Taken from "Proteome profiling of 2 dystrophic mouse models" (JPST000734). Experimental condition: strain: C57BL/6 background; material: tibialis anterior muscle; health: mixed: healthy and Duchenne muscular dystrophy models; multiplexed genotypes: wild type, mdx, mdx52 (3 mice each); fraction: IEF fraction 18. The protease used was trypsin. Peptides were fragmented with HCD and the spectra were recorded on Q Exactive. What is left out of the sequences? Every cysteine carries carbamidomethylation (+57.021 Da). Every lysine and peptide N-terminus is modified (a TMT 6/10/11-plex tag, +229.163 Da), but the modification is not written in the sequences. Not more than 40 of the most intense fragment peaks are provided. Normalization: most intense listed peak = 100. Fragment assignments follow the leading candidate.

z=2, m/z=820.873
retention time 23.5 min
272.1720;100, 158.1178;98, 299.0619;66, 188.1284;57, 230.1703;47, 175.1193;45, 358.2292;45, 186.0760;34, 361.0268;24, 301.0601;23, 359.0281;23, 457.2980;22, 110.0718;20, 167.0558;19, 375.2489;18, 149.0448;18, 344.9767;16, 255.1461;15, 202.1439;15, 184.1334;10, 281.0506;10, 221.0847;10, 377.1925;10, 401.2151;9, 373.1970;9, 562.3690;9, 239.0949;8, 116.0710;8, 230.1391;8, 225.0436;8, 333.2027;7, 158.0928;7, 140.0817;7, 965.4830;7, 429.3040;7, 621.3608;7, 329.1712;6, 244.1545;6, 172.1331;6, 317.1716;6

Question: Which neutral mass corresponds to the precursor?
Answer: It comes to 1639.731 Da, via (m/z − 1.00728) × 2.

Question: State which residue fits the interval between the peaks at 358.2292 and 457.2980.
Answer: The residue mass of valine (V) is 99.0684, which matches the gap of 99.0688.

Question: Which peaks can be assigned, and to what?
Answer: 175.1193 y1 +R, 272.1720 y2 +P, 401.2151 y3 +E, 358.2292 b1 +Q, 457.2980 b2 +V, 965.4830 b6, 158.0928 y1-NH3, 255.1461 y2-NH3, 429.3040 a2, 230.1703 cleaved tag

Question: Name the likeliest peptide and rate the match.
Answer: QVYSEECDEPR
Conf.: very high

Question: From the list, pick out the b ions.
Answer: b1, b2 and b6.

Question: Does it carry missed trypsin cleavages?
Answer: No, none.

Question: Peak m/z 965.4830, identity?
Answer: The peak at m/z 965.4830 is the ion b6, which here means the first 6 residues (QVYSEE), charge 1+.